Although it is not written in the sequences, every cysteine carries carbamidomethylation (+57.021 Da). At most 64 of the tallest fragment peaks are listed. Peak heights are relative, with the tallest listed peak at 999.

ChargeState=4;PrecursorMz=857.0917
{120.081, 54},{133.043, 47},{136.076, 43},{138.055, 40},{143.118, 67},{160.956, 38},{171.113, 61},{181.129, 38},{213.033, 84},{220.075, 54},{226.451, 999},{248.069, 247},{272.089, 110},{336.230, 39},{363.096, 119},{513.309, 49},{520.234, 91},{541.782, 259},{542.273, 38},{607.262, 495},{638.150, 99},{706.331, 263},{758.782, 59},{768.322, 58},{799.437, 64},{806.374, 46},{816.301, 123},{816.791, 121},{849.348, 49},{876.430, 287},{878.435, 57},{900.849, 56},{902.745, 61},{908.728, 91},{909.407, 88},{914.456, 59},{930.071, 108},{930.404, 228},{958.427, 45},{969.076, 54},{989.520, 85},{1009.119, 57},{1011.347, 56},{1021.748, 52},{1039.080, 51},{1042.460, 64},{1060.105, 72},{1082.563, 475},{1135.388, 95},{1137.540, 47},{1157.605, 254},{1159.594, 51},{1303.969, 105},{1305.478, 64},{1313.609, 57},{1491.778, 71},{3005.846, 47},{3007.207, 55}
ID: SCDCDPM(+15.99)GSQDGGRCDSHDDPALGLVSGQCR
Conf.: fairly confident, 90%
Mods: oxidation on M7
Chemical formula: C129H205N45O55S5
Calculated monoisotopic mass: 3424.3231 Da
Explained intensity: 40%
Bonds covered: 11 of 30
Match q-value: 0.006
Protein: Laminin subunit beta-2 (LAMB2, P55268)
Residues: 409-439
Observed mass: 3424.338 Da
Explained peaks: {"y4+": 520.23, "y5+": 607.26, "y6+": 706.33, "y8+": 876.43, "y9+": 989.52, "y11+": 1157.61, "y15++": 806.37, "y26+++": 930.07, "y28+++": 1021.75, "y29+++": 1060.11, "b2+": 248.07, "b3+": 363.10, "b5+": 638.15, "b24++": 1303.97, "b18-NH3++": 1011.35, "a2+": 220.08, "C(cam) immonium": 133.04, "y26+++ isotope": 930.40}

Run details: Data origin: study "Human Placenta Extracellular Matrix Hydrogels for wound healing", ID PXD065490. This one is from Homo sapiens. Experimental condition: material: decellularized placental extracellular matrix. Digestion protease: trypsin. Data acquired on Orbitrap Exploris 480.